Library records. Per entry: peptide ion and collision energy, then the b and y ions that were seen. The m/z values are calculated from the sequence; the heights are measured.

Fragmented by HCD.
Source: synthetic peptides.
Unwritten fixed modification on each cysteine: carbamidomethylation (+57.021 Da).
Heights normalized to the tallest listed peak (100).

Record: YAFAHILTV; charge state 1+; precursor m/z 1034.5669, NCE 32
- 219.134 (2) (y2)
- 235.108 (5) (b2)
- 382.176 (13) (b3)
- 453.213 (9) (b4)
- 582.361 (15) (y5)
- 590.272 (100) (b5)
- 703.356 (77) (b6)
- 800.466 (2) (y7)
- 816.440 (25) (b7)
- 917.488 (7) (b8)

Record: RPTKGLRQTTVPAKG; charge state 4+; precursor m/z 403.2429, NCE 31
- 186.616 (28) (y4++)
- 204.134 (45) (y2)
- 242.156 (1) (b4++)
- 254.161 (15) (b2)
- 270.666 (2) (b5++)
- 275.171 (21) (y3)
- 313.195 (1) (b8+++)
- 327.208 (2) (b6++)
- 337.198 (3) (y7++)
- 346.877 (4) (b9+++)
- 355.209 (9) (b3)
- 372.224 (100) (y4)
- 380.560 (10) (b10+++)
- 405.259 (4) (b7++)
- 413.582 (2) (b11+++)
- 469.288 (4) (b8++)
- 471.293 (7) (y5)
- 483.304 (5) (b4)
- 519.812 (11) (b9++)
- 540.325 (5) (b5)
- 564.330 (5) (y11++)
- 570.336 (49) (b10++)
- 619.870 (31) (b11++)

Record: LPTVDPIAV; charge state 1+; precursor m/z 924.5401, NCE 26
- 211.144 (12) (b2)
- 312.192 (7) (b3)
- 399.260 (47) (y4)
- 411.260 (9) (b4)
- 514.287 (16) (y5)
- 526.287 (100) (b5)
- 613.356 (2) (y6)
- 623.340 (9) (b6)
- 714.403 (1) (y7)
- 736.424 (40) (b7)
- 807.461 (36) (b8)
- 811.456 (10) (y8)

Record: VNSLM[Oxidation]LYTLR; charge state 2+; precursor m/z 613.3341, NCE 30
- 175.119 (27) (y1)
- 214.119 (57) (b2)
- 288.203 (22) (y2)
- 301.151 (36) (b3)
- 389.251 (36) (y3)
- 406.720 (12) (y6++)
- 463.262 (5) (y7++)
- 506.778 (3) (y8++)
- 552.314 (57) (y4)
- 563.800 (12) (y9++)
- 665.398 (83) (y5)
- 812.433 (100) (y6)
- 837.417 (3) (b7)
- 925.518 (34) (y7)
- 1012.550 (89) (y8)
- 1126.593 (20) (y9)

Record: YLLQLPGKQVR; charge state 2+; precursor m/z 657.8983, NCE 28
- 175.119 (4) (y1)
- 277.155 (31) (b2)
- 342.711 (2) (y6++)
- 390.239 (11) (b3)
- 399.253 (3) (y7++)
- 402.246 (2) (y3)
- 463.283 (8) (y8++)
- 518.297 (18) (b4)
- 519.825 (32) (y9++)
- 576.367 (9) (y10++)
- 587.362 (4) (y5)
- 631.381 (10) (b5)
- 684.415 (100) (y6)
- 797.499 (26) (y7)
- 925.558 (21) (y8)
- 1038.642 (16) (y9)

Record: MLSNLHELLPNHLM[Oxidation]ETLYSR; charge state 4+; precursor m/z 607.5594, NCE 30
- 175.119 (6) (y1)
- 245.132 (16) (b2)
- 262.151 (2) (y2)
- 389.194 (2) (y9+++)
- 425.214 (4) (y3)
- 538.298 (6) (y4)
- 583.287 (13) (y9++)
- 623.649 (21) (y15+++)
- 639.346 (7) (y5)
- 661.344 (9) (y16+++)
- 688.835 (52) (y11++)
- 699.358 (4) (y17+++)
- 700.361 (2) (b12++)
- 722.696 (21) (b18+++)
- 728.369 (100) (y18+++)
- 745.377 (21) (y12++)
- 766.063 (62) (y19+++)
- 768.389 (13) (y6)
- 801.919 (13) (y13++)
- 866.440 (21) (y14++)
- 915.424 (20) (y7)
- 934.970 (12) (y15++)
- 1028.508 (10) (y8)
- 1376.663 (4) (y11)